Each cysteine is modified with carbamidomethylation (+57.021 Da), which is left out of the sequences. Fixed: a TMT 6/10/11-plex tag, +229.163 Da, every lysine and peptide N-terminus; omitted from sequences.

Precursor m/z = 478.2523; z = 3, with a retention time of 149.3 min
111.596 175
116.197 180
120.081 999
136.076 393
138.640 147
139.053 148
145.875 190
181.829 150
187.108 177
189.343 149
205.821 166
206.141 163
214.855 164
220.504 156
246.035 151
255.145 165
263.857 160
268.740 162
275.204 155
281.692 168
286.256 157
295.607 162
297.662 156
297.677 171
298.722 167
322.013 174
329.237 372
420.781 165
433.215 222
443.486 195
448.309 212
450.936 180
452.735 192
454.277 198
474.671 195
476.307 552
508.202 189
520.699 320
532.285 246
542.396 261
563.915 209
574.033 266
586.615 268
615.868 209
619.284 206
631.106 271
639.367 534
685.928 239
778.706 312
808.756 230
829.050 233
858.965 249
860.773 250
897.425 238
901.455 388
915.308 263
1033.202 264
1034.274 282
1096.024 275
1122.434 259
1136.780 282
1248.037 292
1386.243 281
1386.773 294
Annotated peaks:
433.215	y4
532.285	y5
329.237	b1
476.307	b2
639.367	b3
901.455	b5
448.309	a2
120.081	imm(F)
136.076	imm(Y)
Likeliest peptide: VFYFDVGSNR - firm
PTMs: only the fixed ones
Molecular formula: C64[13C]4H98N15[15N]O18
Calculated monoisotopic mass: 1431.7350 Da
Error: +0.1 ppm
Intensity explained: 25%
Bond coverage: 5 of 9
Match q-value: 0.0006
Neutral mass: 1431.735 Da
Residues the ladder does not order: F4-D5, G7-R10

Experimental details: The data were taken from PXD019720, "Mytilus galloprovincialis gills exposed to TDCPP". In terms of species, the sample is from Mytilus galloprovincialis. The sample: run type: fraction series; material: gills; mixed conditions: control, solvent control (acetone) and TDCPP 10 µg/L at 7 and 28 days; extract: high pH reversed-phase peptide fraction; fraction: fraction 7. The protein sample was treated with trypsin for digestion. The peptides were measured on LTQ Orbitrap Elite.